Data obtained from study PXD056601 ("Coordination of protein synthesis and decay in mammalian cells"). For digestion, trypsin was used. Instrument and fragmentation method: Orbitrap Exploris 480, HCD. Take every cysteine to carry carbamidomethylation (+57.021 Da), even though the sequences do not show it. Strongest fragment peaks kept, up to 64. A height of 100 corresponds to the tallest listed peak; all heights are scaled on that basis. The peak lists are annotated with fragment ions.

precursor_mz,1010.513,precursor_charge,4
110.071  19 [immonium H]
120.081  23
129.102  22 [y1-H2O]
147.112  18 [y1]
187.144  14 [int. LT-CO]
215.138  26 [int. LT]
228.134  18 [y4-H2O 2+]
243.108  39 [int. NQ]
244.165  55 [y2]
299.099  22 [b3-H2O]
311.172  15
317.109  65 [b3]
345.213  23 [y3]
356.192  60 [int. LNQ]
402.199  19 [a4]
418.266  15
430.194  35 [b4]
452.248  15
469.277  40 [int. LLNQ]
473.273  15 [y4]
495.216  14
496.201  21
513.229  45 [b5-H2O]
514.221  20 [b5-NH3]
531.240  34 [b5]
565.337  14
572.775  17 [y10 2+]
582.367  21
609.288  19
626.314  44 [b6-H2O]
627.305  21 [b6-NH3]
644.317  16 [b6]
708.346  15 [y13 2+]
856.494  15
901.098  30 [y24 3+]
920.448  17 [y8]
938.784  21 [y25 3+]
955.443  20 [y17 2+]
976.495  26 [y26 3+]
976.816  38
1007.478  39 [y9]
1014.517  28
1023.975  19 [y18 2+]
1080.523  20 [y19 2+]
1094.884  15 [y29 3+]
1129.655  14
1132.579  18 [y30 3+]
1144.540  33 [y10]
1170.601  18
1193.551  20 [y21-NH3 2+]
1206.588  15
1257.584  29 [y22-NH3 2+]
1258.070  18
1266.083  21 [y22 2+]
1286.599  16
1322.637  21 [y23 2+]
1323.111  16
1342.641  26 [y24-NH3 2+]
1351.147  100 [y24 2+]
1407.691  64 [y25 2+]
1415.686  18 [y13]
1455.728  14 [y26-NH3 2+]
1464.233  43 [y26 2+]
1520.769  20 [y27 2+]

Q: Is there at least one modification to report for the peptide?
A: No, none to report.

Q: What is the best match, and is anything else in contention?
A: DSNLTLLNQLLLGLQQDLHHNQDASLHSSCTVQTPK, probability 99%

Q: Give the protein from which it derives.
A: Large ribosomal subunit protein bL17m (Mrpl17, Q9D8P4), residues 140 to 175.

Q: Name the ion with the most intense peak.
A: What appears at m/z 1351.147 is y24 2+, namely the last 24 residues (GLQQDLHHNQDASLHSSCTVQTPK), charge 2+.